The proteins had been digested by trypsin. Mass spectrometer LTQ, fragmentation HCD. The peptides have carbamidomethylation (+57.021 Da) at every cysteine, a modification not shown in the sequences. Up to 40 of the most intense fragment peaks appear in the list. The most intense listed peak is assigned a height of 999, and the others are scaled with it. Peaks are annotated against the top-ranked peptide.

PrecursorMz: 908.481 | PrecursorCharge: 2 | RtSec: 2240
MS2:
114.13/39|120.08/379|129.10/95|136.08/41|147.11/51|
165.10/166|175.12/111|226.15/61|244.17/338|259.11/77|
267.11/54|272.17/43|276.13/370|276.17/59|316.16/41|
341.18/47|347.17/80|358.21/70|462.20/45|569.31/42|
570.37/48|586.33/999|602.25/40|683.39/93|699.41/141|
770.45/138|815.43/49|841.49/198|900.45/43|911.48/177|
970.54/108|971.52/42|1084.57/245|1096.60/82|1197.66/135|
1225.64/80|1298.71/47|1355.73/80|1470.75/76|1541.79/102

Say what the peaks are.
147.11,y1
244.17,y2
358.21,y3
911.48,y8
1096.60,y10
1225.64,y11
815.43,y15++
129.10,y1-H2O
226.15,y2-H2O
341.18,y3-NH3
316.16,b3-H2O
120.08,immonium F

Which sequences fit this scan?
VSFSGIEGKPEDVLNPK
Confidence: 99%

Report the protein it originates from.
Nucleic acid-binding, OB-fold-like protein (At2g40660, Q93VB0), residues 330 to 346 (other genes whose proteins hold it: 4).

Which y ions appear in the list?
y1, y2, y3, y8, y10, y11 and y15.

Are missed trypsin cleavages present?
Zero.